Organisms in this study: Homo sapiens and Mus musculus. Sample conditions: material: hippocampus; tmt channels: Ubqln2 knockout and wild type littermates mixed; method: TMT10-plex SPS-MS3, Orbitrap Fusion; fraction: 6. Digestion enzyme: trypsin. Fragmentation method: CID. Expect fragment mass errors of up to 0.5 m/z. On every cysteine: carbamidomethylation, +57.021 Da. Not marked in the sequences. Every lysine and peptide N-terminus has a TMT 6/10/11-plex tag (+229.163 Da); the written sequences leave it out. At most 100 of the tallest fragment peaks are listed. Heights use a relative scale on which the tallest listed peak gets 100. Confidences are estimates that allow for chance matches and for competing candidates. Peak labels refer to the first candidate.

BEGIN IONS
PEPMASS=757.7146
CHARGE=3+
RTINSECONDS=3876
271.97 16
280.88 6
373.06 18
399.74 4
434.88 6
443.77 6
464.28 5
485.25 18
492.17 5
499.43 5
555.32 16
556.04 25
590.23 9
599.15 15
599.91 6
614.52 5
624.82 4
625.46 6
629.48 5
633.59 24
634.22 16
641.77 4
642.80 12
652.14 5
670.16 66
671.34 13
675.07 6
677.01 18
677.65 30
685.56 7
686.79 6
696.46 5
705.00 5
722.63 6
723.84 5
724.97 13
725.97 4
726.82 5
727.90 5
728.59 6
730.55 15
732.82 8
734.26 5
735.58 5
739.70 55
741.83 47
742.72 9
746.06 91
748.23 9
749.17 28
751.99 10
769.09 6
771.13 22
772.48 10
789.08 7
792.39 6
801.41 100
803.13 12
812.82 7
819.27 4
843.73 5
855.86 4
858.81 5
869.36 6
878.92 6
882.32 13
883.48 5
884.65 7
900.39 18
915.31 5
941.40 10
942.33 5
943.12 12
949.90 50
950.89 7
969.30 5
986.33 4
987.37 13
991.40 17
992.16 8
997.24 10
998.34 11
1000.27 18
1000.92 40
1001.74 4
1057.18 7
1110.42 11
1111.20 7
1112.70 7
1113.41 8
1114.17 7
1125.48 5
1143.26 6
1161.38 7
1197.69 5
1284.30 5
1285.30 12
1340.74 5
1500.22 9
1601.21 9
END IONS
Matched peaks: 271.97: y2 +PR, 373.06: y3 +T, 670.16: y6 +PEA, 771.13: y7 +T, 900.39: y8 +E, 987.37: y9 +S, 1161.38: y11 +SS, 485.25: b3 +PSA, 869.36: b7, 997.24: b8 +Q, 1110.42: b9 +L, 599.15: b10^2 +S, 642.80: b11^2 +S, 801.41: b14^2 +SET, 949.90: b17^2 +PEA, 1000.92: b18^2 +T, 652.14: y6-H2O, 882.32: y8-H2O, 590.23: b10-H2O^2, 741.83: b13-H2O^2, 991.40: b18-H2O^2, 556.04: y5-NH3 or b9^2, 751.99: p-H2O^3, 671.34: y6 M+1, 883.48: y8-H2O M+1
Candidate peptides: {"PSAPESAQLSSSETPEATPR": "99%"}
PTMs: only the fixed ones; Monoisotopic mass: 2270.1229 Da; Precursor mass error: -0.4 ppm; Explained intensity: 44%; Bond coverage: 11 of 19; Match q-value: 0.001; Species: Mus musculus; Neutral mass: 2270.122 Da